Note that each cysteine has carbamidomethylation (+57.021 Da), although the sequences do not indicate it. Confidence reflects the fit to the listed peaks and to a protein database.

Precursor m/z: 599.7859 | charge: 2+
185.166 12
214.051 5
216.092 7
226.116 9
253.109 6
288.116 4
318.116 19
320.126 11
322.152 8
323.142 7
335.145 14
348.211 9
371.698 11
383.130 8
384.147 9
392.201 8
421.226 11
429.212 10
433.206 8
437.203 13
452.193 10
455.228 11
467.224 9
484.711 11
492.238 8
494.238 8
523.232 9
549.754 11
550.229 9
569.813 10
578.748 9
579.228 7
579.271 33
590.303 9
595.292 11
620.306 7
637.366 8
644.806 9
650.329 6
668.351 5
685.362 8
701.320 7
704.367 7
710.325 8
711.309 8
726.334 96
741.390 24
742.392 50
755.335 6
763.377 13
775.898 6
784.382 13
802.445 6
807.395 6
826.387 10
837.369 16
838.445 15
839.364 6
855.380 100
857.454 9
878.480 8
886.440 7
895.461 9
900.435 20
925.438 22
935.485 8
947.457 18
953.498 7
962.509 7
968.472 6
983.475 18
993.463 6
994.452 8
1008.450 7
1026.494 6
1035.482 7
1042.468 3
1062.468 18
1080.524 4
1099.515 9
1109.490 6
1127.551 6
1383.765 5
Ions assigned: 335.145 = y2; 579.271 = y4; 726.334 = y5; 855.380 = y6; 983.475 = y7; 492.238 = y7^2+; 216.092 = b2; 620.306 = b5; 318.116 = y2-NH3; 837.369 = y6-H2O; 455.228 = b4-H2O; 392.201 = internal FML
Best match: TNKEFMLCR
ID confidence: 99%
Close rivals: nothing close
Theoretical neutral mass: 1197.5634 Da; Matched intensity: 33%; Backbone bonds with an ion: 5 of 8; Observed mass: 1197.557 Da

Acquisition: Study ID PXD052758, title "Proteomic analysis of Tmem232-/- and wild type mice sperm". The sample was obtained from Mus musculus. Experimental condition: material: sperm from caudal epididymis; time: 8 weeks old; multiplexed genotypes: Tmem232 knockout and wild type. The peptides result from digestion with trypsin. Measurements were performed with timsTOF Pro as the instrument. The software merged each recognised isotope cluster into one peak at charge 1.